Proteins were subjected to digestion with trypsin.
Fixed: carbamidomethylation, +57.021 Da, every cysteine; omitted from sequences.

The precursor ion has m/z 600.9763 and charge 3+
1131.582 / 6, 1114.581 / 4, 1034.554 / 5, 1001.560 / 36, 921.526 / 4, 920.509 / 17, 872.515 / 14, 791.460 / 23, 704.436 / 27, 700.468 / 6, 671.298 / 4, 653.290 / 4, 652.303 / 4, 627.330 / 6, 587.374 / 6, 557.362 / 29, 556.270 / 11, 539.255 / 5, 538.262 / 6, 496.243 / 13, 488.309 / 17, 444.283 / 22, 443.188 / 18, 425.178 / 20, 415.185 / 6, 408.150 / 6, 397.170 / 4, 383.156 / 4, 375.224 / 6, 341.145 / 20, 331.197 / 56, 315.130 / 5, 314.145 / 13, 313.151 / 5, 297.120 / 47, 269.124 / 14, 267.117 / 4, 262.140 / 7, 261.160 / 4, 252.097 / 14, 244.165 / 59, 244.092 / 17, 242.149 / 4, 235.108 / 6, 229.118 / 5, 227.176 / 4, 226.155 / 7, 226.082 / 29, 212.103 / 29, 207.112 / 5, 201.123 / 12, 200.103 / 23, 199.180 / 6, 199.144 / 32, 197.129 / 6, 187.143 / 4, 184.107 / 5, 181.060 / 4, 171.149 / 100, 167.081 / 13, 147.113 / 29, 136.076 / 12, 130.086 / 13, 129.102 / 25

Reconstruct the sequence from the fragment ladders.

For precursor m/z 600.9763 and charge 3+: neutral mass 1799.907 Da.

y series read C-terminus first; origin at water plus a proton (19.018):
y1 147.113: +128.095 = K
y2 244.165: +97.052 = P
y3 331.197: +87.032 = S
y4 444.283: +113.086 = L/I
y5 557.362: +113.079 = L/I
y6 704.436: +147.074 = F
y7 791.460: +87.024 = S
y8 920.509: +129.049 = E
y9 1034.554: +114.045 = N
Last y ion to whole peptide (MH+): 766.36 = residues not identified by this step

Stepping through the b ions from the N-terminus, beginning from a proton (1.007):
b2 244.092: +243.085 = maybe D + Q, or E + N, or G + W; order not shown
b3 315.130: +71.038 = A
b4 443.188: +128.058 = Q
b5 556.270: +113.082 = L/I

Joining the ladders at b 556.270 and y 1034.554: 211.10 = maybe N + P; order not shown

That gives [243.085]AQL[211.10]NESFLLSPK; these steps do not settle the rest. Read L as L or I.

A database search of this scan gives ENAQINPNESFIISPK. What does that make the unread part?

Gap 243.085 -> EN (243.086)
Gap 211.10 -> NP (211.096)
Whole peptide: calculated 1799.905 Da, measured 1799.907.

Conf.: 0.99
Peak labels: 244.17 is y2; 331.20 is y3; 297.12 is b3-H2O; 226.08 is b2-H2O; 212.10 is internal-NP; 147.11 is y1; 557.36 is y5; 704.44 is y6; 129.10 is y1-H2O; 200.10 is internal-AQ; 791.46 is y7; 444.28 is y4; 341.15 is internal-PNE; 425.18 is b4-H2O; 443.19 is b4; 920.51 is y8; 244.09 is b2; 314.15 is internal-NAQ; 130.09 is y1-NH3; 201.12 is internal-IS; 556.27 is b5; 226.16 is y2-H2O; 538.26 is b5-H2O; 199.18 is internal-II-CO; 235.11 is internal-SF; 184.11 is internal-NP-CO; 315.13 is b3; 207.11 is internal-SF-CO; 1034.55 is y9; 227.18 is internal-II; 1114.58 is y10-NH3; 653.29 is b6-NH3; 652.30 is b6-H2O; 242.15 is internal-QI; 261.16 is internal-FI